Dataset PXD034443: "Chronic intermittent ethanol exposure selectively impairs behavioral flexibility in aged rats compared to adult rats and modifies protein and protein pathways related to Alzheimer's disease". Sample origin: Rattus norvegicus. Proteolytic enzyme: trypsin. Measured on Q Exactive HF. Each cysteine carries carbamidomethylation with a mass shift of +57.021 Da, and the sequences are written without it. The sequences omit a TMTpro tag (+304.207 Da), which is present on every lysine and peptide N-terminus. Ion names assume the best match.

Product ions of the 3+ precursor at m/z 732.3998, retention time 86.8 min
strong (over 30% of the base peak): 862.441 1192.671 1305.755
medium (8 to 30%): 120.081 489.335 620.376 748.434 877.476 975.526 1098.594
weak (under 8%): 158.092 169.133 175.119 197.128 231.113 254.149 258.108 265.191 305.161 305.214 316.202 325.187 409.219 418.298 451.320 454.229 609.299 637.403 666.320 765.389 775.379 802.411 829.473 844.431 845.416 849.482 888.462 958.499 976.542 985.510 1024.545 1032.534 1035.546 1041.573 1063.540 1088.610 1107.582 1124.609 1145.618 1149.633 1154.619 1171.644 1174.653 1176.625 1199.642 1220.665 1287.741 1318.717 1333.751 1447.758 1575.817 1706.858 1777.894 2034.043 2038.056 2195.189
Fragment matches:
- y8, 862.441
- a8, 1192.671
- a9, 1305.755
- b5, 877.476
- immonium F, 120.081
- b3, 620.376
- b2, 489.335
- b4, 748.434
- y9, 975.526
- y6, 666.320
- y8-NH3, 845.416
- b9, 1333.751
- parent, 2195.189
- y7, 765.389
- y1, 175.119
- b1, 418.298
- y3, 409.219
- y12, 1318.717
- internal-PV-CO, 169.133
- y8-H2O, 844.431
- y13, 1447.758
- y10, 1088.610
- b7, 1107.582
- b8, 1220.665
- internal-PVGAE, 454.229
- internal-QE, 258.108
- a5, 849.482
- b6, 976.542
- y14, 1575.817
- internal-PV, 197.128
- y1-NH3, 158.092
- whole tag, 305.214
- internal-PVGA, 325.187
- y15, 1706.858
- internal-PVG, 254.149
- y2-NH3, 305.161
- y5, 609.299
- y9-NH3, 958.499
- y16, 1777.894
Proposed peptide: LAMQEVMILPVGAESFR (prob. 75%)
Neutral mass: 2194.178 Da